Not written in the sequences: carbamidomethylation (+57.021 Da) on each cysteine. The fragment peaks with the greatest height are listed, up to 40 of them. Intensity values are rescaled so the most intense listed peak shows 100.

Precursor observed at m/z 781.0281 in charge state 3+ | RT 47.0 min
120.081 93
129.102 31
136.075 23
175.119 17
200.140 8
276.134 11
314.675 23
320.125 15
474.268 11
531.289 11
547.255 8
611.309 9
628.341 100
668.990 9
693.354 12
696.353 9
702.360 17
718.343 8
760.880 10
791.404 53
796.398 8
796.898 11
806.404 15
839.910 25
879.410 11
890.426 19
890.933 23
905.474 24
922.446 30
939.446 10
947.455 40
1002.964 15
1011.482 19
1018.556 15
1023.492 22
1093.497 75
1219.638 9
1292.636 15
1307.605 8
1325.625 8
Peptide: DGFQNTSAEVAKPFMEDEGLR [99%]
Mods: none; Theoretical neutral mass: 2340.0692 Da; Share of listed intensity explained: 51%; Source protein: Tetraspanin (LOC118287442, A0A2U9B330); Location: 107-127; Species: Scophthalmus maximus; Neutral mass: 2340.062 Da; Residues the ladder does not order: D1-F3, P13-M15, E16-D17, E18-L20
Peak annotations: 175.119 = y1 | 474.268 = y4 | 718.343 = y6 | 1093.497 = y9 | 547.255 = y9++ | 611.309 = y10++ | 1292.636 = y11 | 696.353 = y12++ | 760.880 = y13++ | 796.398 = y14++ | 839.910 = y15++ | 890.426 = y16++ | 947.455 = y17++ | 1011.482 = y18++ | 320.125 = b3 | 1002.964 = y18-NH3++ | 200.140 = internal-AK | 276.134 = internal-FQ | 120.081 = imm(F) | 796.898 = y14++ iso1 | 890.933 = y16++ iso1

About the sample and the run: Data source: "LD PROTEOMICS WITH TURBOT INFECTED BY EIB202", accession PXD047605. The sample derives from Scophthalmus maximus. Protein digestion was performed with trypsin. Instrument: Q Exactive HF (fragmentation by HCD).